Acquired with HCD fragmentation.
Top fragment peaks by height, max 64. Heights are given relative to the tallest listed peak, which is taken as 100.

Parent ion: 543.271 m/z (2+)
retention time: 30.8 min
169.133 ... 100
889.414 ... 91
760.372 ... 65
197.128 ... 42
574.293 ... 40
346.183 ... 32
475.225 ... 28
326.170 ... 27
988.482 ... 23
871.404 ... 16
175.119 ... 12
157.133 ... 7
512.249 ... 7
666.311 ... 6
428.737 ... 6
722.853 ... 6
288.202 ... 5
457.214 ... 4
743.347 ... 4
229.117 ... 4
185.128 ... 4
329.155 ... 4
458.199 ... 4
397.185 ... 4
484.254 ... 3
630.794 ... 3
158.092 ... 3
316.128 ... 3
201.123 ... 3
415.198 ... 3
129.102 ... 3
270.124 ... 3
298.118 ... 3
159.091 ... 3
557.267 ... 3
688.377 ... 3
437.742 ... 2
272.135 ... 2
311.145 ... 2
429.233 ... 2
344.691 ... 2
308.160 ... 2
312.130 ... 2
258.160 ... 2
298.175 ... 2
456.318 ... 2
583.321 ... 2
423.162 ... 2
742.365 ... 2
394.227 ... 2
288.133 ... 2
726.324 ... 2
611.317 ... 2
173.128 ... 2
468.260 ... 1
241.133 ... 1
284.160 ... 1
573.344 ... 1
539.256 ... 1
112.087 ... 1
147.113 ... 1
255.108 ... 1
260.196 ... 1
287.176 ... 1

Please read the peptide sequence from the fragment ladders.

A neutral mass of 1084.527 Da follows from the precursor at m/z 543.271 with charge 2+.

y ions in order from the C-terminus, measured from water plus a proton (19.018):
y1 175.119: +156.101 = R
y3 346.183: +171.064 = maybe G + N; order not shown
y4 475.225: +129.042 = E
y5 574.293: +99.068 = V
y6 760.372: +186.079 = W
y7 889.414: +129.042 = E
y8 988.482: +99.068 = V
Subtract the last y ion from the whole peptide (MH+): 97.05 = P

b ions: N-terminus first, starting mass one proton (1.007):
b2 197.128: +196.121 = maybe P + V; order not shown
b3 326.170: +129.042 = E
b4 512.249: +186.079 = W
b5 611.317: +99.068 = V

These steps get as far as PVEWVE[171.064 Da]R, leaving the gaps open.

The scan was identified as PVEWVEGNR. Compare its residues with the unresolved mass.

171.064 = GN (calculated 171.064)
Peptide mass: 1084.530 Da (calculated).

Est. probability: 0.99
Assigned peaks:
112.087 → imm R-NH3
158.092 → y1-NH3
159.091 → imm W
169.133 → a2
175.119 → y1
197.128 → b2
201.123 → int. VE-CO
229.117 → int. VE
272.135 → y2-NH3
288.133 → int. EW-CO
298.118 → int. EW-H2O
298.175 → a3
308.160 → b3-H2O
316.128 → int. EW
326.170 → b3
329.155 → y3-NH3
346.183 → y3
397.185 → int. VEW-H2O
415.198 → int. VEW
457.214 → y4-H2O
458.199 → y4-NH3
475.225 → y4
484.254 → a4
512.249 → b4
557.267 → y5-NH3
574.293 → y5
583.321 → a5
611.317 → b5
742.365 → y6-H2O
743.347 → y6-NH3
760.372 → y6
871.404 → y7-H2O
889.414 → y7
988.482 → y8